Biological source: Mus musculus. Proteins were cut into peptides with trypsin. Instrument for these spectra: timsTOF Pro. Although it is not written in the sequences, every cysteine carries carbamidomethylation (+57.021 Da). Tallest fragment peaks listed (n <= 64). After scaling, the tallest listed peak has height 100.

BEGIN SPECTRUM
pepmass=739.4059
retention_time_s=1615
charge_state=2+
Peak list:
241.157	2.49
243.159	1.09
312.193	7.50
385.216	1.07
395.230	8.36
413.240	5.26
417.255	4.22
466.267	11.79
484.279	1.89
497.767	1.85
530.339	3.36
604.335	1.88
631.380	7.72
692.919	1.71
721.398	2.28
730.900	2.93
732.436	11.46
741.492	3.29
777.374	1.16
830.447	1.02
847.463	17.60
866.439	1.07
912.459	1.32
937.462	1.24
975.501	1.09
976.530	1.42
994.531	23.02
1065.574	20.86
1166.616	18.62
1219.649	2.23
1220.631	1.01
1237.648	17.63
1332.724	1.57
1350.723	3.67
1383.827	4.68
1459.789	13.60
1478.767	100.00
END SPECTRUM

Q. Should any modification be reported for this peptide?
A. Yes, modified as follows: formylation on the N-terminus.

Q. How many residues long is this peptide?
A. 14 amino acid residues.

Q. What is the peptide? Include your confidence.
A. {"[Formyl]-VLATAFDTTLGGRK": 0.85}

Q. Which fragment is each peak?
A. b2 241.157 | b3 312.193 | b4-H2O 395.230 | b4 413.240 | y4 417.255 | b5-H2O 466.267 | b5 484.279 | y9 2+ 497.767 | y5 530.339 | y6 631.380 | precursor-NH3 2+ 730.900 | y7 732.436 | y8-NH3 830.447 | y8 847.463 | y9-H2O 976.530 | y9 994.531 | y10 1065.574 | y11 1166.616 | y12-H2O 1219.649 | y12-NH3 1220.631 | y12 1237.648 | y13-H2O 1332.724 | y13 1350.723

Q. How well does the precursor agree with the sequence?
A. The expected m/z is 739.4041, making the error +2.4 ppm.

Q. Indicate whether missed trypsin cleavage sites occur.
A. missed=1; after R13.